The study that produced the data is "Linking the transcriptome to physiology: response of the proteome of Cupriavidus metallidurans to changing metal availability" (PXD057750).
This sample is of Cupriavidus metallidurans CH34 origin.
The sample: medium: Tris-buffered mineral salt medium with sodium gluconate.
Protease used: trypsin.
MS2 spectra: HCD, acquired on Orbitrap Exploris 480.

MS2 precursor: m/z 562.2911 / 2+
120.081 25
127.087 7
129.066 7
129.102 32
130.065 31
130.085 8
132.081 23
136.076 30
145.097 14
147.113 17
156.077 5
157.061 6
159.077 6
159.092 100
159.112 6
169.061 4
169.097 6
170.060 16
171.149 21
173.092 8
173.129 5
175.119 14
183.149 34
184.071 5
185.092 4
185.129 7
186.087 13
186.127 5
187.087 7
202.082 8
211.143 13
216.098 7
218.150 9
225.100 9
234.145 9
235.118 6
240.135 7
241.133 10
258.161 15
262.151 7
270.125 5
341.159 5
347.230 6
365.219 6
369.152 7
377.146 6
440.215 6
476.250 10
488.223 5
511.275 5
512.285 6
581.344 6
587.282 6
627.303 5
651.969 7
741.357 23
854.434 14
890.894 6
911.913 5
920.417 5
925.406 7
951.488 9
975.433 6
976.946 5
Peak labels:
147.113 y1
218.150 y2
365.219 y3
512.285 y4
627.303 y5
741.357 y6
854.434 y7
951.488 y8
476.250 y8(2+)
173.092 b2
129.102 y1-H2O
130.085 y1-NH3
145.097 a2
377.146 internal NDF
440.215 internal PIND
587.282 internal PINDF
120.081 immonium F
Interpretation: ATPINDFFAK, 0.99
PTMs: none
Formula: C53H78N12O15
Calculated monoisotopic mass: 1122.5710 Da
Matched intensity: 28%
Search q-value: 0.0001
Species: Cupriavidus metallidurans
Precursor neutral mass: 1122.568 Da